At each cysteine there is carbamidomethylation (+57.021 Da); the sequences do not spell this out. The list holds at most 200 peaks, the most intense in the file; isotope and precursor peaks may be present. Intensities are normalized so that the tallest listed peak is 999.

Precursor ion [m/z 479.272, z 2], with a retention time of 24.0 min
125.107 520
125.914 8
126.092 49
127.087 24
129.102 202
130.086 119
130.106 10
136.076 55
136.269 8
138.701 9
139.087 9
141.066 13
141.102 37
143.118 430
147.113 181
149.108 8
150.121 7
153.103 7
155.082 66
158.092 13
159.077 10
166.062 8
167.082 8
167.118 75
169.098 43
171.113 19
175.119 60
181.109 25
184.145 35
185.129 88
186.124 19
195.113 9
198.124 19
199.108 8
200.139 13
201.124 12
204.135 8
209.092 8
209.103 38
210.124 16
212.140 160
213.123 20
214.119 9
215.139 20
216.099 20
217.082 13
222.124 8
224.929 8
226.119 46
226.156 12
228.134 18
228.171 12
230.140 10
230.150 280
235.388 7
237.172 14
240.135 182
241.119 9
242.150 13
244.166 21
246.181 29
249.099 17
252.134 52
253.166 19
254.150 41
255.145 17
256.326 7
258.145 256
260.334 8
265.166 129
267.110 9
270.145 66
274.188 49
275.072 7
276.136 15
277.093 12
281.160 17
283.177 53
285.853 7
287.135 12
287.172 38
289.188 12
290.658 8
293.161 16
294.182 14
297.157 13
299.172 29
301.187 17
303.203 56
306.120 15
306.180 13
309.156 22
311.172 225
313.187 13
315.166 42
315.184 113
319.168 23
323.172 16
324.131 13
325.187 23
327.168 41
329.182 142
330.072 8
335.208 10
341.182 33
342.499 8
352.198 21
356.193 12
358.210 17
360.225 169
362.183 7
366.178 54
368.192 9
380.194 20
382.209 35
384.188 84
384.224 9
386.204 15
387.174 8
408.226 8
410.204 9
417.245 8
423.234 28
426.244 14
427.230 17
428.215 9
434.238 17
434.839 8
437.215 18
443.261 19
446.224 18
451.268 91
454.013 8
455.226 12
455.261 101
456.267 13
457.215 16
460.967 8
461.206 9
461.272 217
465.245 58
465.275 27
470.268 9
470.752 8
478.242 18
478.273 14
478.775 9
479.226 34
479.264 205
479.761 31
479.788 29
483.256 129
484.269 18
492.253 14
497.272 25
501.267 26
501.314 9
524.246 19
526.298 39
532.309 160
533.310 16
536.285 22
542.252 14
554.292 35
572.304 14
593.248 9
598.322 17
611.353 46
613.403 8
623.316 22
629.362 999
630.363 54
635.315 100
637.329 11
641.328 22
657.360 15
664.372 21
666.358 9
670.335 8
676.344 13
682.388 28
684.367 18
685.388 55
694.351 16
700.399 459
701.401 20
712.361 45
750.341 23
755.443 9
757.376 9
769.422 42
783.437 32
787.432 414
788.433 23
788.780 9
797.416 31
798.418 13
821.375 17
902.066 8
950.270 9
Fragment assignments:
147.113  y1 +K
246.181  y2 +V
303.203  y3 +G
360.225  y4 +G
461.272  y5 +T
532.309  y6 +A
629.362  y7 +P
315.184  y7++
700.399  y8 +A
787.432  y9 +S
171.113  b1 +[Acetyl]-K
258.145  b2 +S
329.182  b3 +A
497.272  b5 +PA
598.322  b6 +T
712.361  b8 +GG
129.102  y1-H2O
130.086  y1-NH3
228.171  y2-H2O
443.261  y5-H2O
611.353  y7-H2O
306.180  y7-H2O++
682.388  y8-H2O
769.422  y9-H2O
240.135  b2-H2O
241.119  b2-NH3
311.172  b3-H2O
408.226  b4-H2O
290.658  b6-H2O++
637.329  b7-H2O
319.168  b7-H2O++
694.351  b8-H2O
143.118  a1
230.150  a2
301.187  a3
684.367  a8
470.268  prec-H2O++
141.066  internal-SA-H2O
141.102  internal-AP-CO
159.077  internal-SA
169.098  internal-AP
214.119  internal-GGV
216.099  internal-TGG
252.134  internal-PAT-H2O
270.145  internal-PAT
287.135  internal-ATGG
315.166  internal-TGGV
327.168  internal-SAPA
341.182  internal-APAT
384.188  internal-PATGG
483.256  internal-PATGGV
130.106  y1-H2O 13C
533.310  y6 13C
630.363  y7 13C
701.401  y8 13C
788.433  y9 13C
Matches:
  [Acetyl]-KSAPATGGVK, probability 0.99
Modifications: acetylation on the N-terminus
Molecular formula: C41H72N12O14
Theoretical neutral mass: 956.5291 Da

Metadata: Species sampled: Homo sapiens. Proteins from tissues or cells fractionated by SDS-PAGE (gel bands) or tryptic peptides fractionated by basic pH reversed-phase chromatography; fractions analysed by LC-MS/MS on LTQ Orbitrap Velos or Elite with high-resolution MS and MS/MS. Sample details: clinical group: histologically normal; time: fetal; material: liver; extract: basic reversed-phase peptide fractionation; method: basic reversed-phase fractionation, LTQ Orbitrap Elite; fraction: 03. The peptides result from digestion with trypsin. Fragmented using HCD.